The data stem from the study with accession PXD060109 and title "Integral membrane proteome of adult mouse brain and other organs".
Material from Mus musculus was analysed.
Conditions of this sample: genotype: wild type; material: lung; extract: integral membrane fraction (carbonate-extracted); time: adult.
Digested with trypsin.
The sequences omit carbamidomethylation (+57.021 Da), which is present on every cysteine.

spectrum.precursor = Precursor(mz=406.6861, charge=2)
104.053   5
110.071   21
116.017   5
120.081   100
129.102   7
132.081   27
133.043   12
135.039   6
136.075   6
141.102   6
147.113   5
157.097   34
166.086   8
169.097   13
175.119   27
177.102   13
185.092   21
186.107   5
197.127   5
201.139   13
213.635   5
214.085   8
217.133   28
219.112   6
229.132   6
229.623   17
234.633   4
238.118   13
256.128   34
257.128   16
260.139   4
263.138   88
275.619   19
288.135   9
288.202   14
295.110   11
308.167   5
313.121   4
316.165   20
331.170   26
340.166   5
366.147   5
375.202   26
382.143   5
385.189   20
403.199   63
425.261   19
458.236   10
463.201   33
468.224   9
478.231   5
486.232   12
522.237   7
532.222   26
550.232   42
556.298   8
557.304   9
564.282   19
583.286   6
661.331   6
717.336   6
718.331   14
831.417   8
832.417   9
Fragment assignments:
166.086 y1 +F
263.138 y2 +P
185.092 b2 +SP
256.128 b3 +A
403.199 b4 +F
550.232 b5 +M(+15.99)
564.282 y5-CH4SO
661.331 y6-CH4SO
238.118 b3-H2O
385.189 b4-H2O
486.232 b5-CH4SO
532.222 b5-H2O
583.286 b6-CH4SO
157.097 a2
375.202 a4
522.237 a5
141.102 internal PA-CO
169.097 internal PA
219.112 internal AF
295.110 internal FM(+15.99)
316.165 internal PAF
366.147 internal AFM(+15.99)
463.201 internal PAFM(+15.99)
104.053 Imm-M
120.081 Imm-F
Top hit: SPAFM(+15.99)PF
Certainty: 98%
Alternatives: none close
Molecular formula: C39H53N7O10S; Error: +0.2 ppm; Bond coverage: 5 of 6; From protein: Cytochrome P450 2F2 (Cyp2f2, P33267); Residues: 423-429; Taxon: Mus musculus; Neutral mass: 811.358 Da; Order not shown by the fragments: S1-P2